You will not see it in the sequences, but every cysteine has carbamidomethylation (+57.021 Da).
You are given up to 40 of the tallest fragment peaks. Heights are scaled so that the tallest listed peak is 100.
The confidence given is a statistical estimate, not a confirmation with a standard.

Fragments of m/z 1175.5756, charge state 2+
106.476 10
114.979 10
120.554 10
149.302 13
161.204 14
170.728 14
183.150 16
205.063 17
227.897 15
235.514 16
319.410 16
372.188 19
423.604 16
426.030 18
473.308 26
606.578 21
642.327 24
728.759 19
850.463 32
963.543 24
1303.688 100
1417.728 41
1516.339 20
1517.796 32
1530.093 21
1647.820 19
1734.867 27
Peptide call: GM(+15.99)SNPLSMLNPQDIESFNVLK
Confidence: 0.60
Close rivals: another sequence or form (0.40)
Peak identities:
106.476 10 n/a
114.979 10 n/a
120.554 10 n/a
149.302 13 n/a
161.204 14 n/a
170.728 14 n/a
183.150 16 n/a
205.063 17 b2
227.897 15 n/a
235.514 16 n/a
319.410 16 n/a
372.188 19 n/a
423.604 16 n/a
426.030 18 n/a
473.308 26 y4
606.578 21 n/a
642.327 24 n/a
728.759 19 n/a
850.463 32 n/a
963.543 24 n/a
1303.688 100 n/a
1417.728 41 n/a
1516.339 20 n/a
1517.796 32 n/a
1530.093 21 n/a
1647.820 19 y14
1734.867 27 y15

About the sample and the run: Biological source: Prevotella intermedia ATCC 25611 = DSM 20706. The enzyme used for digestion was trypsin. The instrument used was Orbitrap Fusion Lumos.